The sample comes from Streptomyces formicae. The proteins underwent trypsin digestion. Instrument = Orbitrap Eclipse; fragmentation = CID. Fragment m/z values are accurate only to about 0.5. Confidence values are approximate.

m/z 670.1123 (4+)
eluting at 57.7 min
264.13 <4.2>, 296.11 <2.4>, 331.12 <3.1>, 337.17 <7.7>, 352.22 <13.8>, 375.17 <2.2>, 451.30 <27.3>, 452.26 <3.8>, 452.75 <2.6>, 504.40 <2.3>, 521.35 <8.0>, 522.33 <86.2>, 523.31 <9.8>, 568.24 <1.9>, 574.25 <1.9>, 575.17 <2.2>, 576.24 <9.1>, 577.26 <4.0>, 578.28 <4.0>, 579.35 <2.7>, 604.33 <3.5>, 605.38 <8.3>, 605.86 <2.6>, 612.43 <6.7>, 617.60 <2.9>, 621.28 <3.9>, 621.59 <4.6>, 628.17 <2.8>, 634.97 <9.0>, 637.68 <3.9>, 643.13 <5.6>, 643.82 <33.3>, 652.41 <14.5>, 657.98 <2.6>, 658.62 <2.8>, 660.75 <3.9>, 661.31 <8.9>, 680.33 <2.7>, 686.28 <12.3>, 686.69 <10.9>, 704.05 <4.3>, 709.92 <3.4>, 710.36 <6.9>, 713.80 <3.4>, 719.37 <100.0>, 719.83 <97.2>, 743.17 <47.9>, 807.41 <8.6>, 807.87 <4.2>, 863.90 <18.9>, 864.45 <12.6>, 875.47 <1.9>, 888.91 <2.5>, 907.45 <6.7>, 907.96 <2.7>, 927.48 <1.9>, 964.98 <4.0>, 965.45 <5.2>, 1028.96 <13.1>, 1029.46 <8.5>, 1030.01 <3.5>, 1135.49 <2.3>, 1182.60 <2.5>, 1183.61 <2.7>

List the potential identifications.
(tmtpro)-ISGTASTPEHAQELSDQVAK(tmtpro)
Estimated probability: 0.99

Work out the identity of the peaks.
- 451.30: y1
- 452.26: y1 isotope
- 504.40: y2-H2O
- 522.33: y2
- 523.31: y2 isotope
- 621.59: y3
- 643.82: b10++
- 661.31: y9++
- 743.17: b12++
- 807.41: b13++
- 863.90: b14++
- 864.45: y5
- 907.45: b15++
- 964.98: b16++
- 1028.96: b17++

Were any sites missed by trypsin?
Missed cleavages: none.